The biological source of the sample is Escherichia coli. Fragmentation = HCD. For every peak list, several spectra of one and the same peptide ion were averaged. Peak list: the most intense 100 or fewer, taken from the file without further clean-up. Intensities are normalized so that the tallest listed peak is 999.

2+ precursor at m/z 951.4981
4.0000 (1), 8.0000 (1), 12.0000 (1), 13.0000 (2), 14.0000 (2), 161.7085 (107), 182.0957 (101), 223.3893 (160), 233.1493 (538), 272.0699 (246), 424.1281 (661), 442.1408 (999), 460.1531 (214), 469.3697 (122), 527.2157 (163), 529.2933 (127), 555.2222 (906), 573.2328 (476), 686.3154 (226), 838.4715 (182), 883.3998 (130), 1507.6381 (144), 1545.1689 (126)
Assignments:
* 233.1493 = y2
* 272.0699 = b2
* 442.1408 = b4-H2O
* 460.1531 = b4
* 555.2222 = b5-H2O
* 573.2328 = b5
* 686.3154 = b6
* 883.3998 = b8-H2O
Leading candidate: Q(-17.03)C(+57.02)STLLNTIELATLGATL
Match confidence: good
Modifications: cyclisation to pyroglutamate on Q1 and carbamidomethylation on C2 | Molecular formula: C82H140N20O29S | Organism: Escherichia coli | Order not shown by the fragments: Q1-C2, S3-T4, N7-A16, T17-L18